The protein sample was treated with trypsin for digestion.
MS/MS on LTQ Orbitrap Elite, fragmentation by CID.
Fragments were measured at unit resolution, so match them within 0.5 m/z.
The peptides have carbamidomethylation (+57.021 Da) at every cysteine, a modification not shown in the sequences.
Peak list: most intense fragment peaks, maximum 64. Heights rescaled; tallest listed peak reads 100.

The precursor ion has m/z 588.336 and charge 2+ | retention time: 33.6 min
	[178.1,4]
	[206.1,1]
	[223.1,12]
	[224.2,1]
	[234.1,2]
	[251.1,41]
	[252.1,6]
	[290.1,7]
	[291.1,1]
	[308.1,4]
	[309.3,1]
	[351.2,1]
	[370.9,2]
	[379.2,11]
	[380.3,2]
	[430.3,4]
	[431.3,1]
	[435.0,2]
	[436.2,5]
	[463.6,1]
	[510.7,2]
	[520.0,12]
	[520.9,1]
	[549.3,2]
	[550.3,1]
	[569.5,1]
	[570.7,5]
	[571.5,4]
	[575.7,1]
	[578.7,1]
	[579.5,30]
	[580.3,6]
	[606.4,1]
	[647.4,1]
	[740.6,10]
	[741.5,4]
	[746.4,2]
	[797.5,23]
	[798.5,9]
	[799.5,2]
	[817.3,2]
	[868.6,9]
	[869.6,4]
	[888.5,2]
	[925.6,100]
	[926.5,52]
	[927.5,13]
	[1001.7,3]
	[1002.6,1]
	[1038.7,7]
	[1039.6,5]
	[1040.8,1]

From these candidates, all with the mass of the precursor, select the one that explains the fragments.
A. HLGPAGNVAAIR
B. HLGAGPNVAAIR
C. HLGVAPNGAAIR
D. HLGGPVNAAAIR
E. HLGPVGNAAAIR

The peptide is HLGAGPNVAAIR (B). In terms of matched b and y ions, the counts are 14 for A, 19 for B, 14 for C, 13 for D and 13 for E.

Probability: 0.99
Peak labels: 430.3 [y4] | 740.6 [y7] | 370.9 [y7++] | 797.5 [y8] | 868.6 [y9] | 925.6 [y10] | 1038.7 [y11] | 520.0 [y11++] | 251.1 [b2] | 308.1 [b3] | 379.2 [b4] | 436.2 [b5] | 647.4 [b7] | 746.4 [b8] | 888.5 [b10] | 1001.7 [b11] | 290.1 [b3-H2O] | 223.1 [a2] | 579.5 [p-H2O++] | 380.3 [b4 iso1] | 431.3 [y4 iso1] | 741.5 [y7 iso1] | 798.5 [y8 iso1] | 869.6 [y9 iso1] | 926.5 [y10 iso1] | 1002.6 [b11 iso1] | 1039.6 [y11 iso1]